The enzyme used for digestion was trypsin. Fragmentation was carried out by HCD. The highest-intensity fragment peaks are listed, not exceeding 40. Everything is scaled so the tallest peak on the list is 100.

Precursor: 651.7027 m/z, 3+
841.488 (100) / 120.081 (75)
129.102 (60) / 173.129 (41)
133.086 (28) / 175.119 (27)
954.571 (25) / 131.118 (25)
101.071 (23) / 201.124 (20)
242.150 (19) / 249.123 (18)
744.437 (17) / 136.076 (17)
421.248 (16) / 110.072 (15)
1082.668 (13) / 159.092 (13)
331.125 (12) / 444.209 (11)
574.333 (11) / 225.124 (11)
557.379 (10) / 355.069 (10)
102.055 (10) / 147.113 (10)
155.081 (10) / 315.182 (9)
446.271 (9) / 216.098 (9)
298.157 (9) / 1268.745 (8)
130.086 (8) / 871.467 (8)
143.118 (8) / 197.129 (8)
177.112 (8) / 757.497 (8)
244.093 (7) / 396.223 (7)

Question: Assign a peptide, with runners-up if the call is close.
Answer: LQDSQLWKLPGLQATVR
Confidence in the match: confident

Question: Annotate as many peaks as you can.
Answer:
101.071 immonium Q
159.092 immonium W
175.119 y1
225.124 b2-17
242.150 b2
331.125 int QDS
396.223 int PGLQ
421.248 y8^2+
444.209 b4
446.271 y4
574.333 y5
744.437 y7
841.488 y8
954.571 y9
1082.668 y10
1268.745 y11

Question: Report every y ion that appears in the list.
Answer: y1, y4, y5, y7, y8, y9, y10 and y11.

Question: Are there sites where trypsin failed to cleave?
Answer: The peptide has 1, after K8.